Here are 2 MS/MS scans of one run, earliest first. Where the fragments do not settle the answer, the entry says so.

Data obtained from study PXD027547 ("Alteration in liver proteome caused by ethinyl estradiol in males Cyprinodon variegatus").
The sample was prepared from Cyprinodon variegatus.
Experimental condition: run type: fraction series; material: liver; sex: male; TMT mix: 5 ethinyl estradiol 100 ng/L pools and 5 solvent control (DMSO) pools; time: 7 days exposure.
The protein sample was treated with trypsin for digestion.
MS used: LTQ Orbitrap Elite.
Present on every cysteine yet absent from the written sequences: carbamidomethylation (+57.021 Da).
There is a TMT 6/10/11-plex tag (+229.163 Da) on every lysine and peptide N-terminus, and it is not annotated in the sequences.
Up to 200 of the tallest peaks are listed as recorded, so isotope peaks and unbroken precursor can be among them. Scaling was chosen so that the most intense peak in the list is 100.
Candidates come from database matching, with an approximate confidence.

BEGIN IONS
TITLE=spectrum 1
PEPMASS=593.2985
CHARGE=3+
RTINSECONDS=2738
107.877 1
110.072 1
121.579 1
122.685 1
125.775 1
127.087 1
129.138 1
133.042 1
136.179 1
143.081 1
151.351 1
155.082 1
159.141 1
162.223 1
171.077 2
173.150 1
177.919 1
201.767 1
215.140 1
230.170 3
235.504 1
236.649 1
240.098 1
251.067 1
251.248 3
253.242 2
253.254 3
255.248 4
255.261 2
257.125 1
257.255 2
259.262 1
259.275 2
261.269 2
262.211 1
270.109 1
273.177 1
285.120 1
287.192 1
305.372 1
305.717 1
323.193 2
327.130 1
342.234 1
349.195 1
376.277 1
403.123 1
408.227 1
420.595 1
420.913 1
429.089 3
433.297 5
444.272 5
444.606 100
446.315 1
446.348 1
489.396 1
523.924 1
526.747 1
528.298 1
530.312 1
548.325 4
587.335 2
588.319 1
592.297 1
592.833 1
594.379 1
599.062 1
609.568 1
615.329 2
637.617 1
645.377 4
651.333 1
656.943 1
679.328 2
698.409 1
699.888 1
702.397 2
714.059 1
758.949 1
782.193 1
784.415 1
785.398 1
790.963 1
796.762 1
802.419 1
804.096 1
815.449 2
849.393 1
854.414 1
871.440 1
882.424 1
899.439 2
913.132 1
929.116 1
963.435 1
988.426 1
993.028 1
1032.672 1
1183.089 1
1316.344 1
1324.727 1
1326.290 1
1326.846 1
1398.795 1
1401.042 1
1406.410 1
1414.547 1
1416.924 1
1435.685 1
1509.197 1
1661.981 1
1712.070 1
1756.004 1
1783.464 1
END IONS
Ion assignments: 129.138 = reporter, 230.170 = tag ion, 287.192 = b1, 323.193 = y4^2+, 376.277 = y1, 408.227 = y6^2+, 433.297 = y2, 528.298 = b4-CH4SO, 530.312 = y3-H2O, 548.325 = y3, 615.329 = b5-CH4SO, 645.377 = y4, 651.333 = a5, 679.328 = b5, 702.397 = y5, 785.398 = b7-CH4SO, 815.449 = y6, 849.393 = b7, 899.439 = b8-CH4SO, 963.435 = b8
What it could be: {"GM(ox)TGSP(ox)GNP(ox)GPDGK": "low"}

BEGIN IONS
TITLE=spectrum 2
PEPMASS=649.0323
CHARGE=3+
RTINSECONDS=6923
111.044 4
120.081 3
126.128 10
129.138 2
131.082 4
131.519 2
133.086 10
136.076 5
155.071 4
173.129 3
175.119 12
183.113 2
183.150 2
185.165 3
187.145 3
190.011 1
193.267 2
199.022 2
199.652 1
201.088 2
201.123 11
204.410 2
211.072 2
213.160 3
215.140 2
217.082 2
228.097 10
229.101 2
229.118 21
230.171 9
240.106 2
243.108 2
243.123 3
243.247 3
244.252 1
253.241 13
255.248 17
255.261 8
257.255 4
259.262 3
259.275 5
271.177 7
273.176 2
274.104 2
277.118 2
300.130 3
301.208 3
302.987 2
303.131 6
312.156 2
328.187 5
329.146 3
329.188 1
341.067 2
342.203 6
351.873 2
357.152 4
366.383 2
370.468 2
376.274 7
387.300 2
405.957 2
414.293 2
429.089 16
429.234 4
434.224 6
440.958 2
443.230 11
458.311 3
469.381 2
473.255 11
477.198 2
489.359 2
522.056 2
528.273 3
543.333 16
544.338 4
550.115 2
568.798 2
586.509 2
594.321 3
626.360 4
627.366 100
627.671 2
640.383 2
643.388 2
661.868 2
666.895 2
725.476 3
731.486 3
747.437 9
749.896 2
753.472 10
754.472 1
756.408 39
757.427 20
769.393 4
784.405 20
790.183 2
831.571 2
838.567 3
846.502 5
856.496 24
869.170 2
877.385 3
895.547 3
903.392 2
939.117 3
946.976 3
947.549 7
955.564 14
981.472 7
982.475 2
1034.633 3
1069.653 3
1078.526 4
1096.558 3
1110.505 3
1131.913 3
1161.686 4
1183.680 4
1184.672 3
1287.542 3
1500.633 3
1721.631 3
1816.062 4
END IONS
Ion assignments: 126.128 = reporter, 129.138 = reporter, 175.119 = y1, 230.171 = tag ion, 301.208 = b1, 414.293 = b2, 543.333 = b3, 544.338 = b3 iso1, 640.383 = b4, 725.476 = a5, 753.472 = b5, 754.472 = b5 iso1, 769.393 = y6, 981.472 = y8, 982.475 = y8 iso1, 1078.526 = y9
What it could be: {"ALEPLLPPDELNHTR with an M+1 precursor": "fairly high"}
Modifications: only the fixed ones
Monoisotopic mass: 1943.0679 Da
Intensity explained: 13%
Residues whose order the peaks leave open: P8-D9, E10-T14